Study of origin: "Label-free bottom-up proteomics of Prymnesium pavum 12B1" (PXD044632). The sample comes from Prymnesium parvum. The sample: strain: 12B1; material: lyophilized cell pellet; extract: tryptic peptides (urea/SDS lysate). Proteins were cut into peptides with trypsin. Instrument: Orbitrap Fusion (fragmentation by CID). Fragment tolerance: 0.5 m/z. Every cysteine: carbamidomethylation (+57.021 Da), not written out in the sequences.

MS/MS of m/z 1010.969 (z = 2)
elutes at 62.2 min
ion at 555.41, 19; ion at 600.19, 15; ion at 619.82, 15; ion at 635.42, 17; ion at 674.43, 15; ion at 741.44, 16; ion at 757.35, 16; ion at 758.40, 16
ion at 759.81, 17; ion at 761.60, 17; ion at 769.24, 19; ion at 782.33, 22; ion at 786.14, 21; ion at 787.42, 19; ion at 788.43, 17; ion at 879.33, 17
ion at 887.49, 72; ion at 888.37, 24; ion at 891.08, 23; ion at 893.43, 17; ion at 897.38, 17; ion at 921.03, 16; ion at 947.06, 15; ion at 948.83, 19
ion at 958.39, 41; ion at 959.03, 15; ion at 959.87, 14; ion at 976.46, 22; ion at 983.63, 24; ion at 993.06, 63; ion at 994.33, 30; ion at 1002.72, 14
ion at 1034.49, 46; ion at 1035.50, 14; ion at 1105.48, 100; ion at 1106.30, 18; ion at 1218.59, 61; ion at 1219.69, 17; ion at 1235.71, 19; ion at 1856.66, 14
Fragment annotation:
600.19 → b5-NH3
635.42 → y6
759.81 → y14^2+
887.49 → y8
1034.49 → y9
1035.50 → y9 M+1
1105.48 → y10
1106.30 → y10 M+1
1218.59 → y11
1219.69 → y11 M+1
Top candidate: LCNDNSVIAFHDNSSSIK - 90%
Chemical formula: C84H133N25O31S
Cleavages seen: 6 of 17
Protein: phosphoribosylformylglycinamidine synthase (AB1Y20_008975, A0AB34K323)
Location: 267-284
Precursor neutral mass: 2019.923 Da
Residues the ladder does not order: L1-D4, N5-V7, H11-D12, N13-K18